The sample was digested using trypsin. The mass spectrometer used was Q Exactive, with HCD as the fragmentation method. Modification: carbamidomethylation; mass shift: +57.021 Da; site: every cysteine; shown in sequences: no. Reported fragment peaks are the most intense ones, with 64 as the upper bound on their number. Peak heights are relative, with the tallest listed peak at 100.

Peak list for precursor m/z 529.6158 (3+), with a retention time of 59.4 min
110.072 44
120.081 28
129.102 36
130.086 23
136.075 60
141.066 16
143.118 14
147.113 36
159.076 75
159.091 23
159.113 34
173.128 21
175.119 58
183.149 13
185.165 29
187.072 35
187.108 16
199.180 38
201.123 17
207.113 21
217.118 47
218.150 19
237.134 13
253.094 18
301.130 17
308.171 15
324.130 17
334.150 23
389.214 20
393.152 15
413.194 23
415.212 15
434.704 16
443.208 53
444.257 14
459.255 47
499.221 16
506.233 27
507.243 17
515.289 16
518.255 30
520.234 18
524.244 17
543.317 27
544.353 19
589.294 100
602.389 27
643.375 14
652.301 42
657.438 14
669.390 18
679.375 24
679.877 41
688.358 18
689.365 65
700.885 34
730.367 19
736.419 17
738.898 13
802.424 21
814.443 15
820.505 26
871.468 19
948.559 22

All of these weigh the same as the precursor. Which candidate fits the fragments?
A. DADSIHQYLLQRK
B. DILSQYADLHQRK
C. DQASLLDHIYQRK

Answer: A (DADSIHQYLLQRK). The b and y ion matches total 10 for A, 2 for B and 2 for C.

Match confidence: very strong, 99%
Peak assignments:
147.113: y1
544.353: y4
657.438: y5
820.505: y6
948.559: y7
543.317: y8(2+)
643.375: y10(2+)
700.885: y11(2+)
736.419: y12(2+)
187.072: b2
129.102: y1-H2O
130.086: y1-NH3
159.076: a2
110.072: imm H
136.075: imm Y